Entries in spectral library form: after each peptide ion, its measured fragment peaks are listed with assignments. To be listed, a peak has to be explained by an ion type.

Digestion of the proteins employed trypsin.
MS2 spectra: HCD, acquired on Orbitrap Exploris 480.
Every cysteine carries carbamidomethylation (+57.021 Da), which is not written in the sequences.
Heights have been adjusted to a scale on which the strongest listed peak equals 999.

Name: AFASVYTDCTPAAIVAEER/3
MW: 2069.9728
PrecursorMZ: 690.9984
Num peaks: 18
120.081 708 imm(F)
136.076 399 imm(Y)
157.134 210 int(AI-CO)
169.098 241 int(PA)
175.119 221 y1
185.129 208 int(AI)
191.118 439 a2
219.113 429 b2
240.134 237 int(PAA)
304.161 203 y2
458.237 215 b5-H2O
478.264 220 y9++
504.240 576 y4
603.309 795 y5
716.396 568 y6
787.432 432 y7
858.469 245 y8
955.520 999 y9
Probability correct: 0.99

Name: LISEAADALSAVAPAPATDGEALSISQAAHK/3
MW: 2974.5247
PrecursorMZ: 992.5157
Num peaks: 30
169.097 171 int(AP)
199.181 545 a2
227.175 200 b2
258.146 135 int(SAV)
284.173 137 y2
288.118 197 int(SEA)
300.155 194 int(DAL)
329.184 177 int(ISQ)
641.333 312 y6
700.351 212 b7
753.375 232 b8-H2O
754.415 134 y7
771.386 477 b8
798.401 785 y16++
841.450 372 y8
882.450 999 y18++
884.472 230 b9
917.968 608 y19++
954.536 207 y9
967.499 219 y20++
1003.031 154 y21++
1025.578 250 y10
1046.535 367 y22++
1211.634 291 y12
1212.653 267 b13
1326.662 169 y13
1595.800 572 y16
1763.897 650 y18
1764.878 465 b19
1834.937 208 y19
Probability correct: 0.99

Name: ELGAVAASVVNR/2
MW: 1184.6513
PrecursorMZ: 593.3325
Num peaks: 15
143.081 181 int(AA)
175.118 117 y1
215.139 690 a2
225.123 134 b2-H2O
243.133 118 b2
282.145 112 b3-H2O
300.155 158 b3
353.181 261 b4-H2O
371.192 129 b4
452.250 105 b5-H2O
574.331 240 y5
645.367 421 y6
716.404 999 y7
815.472 415 y8
943.530 443 y10
Probability correct: 0.99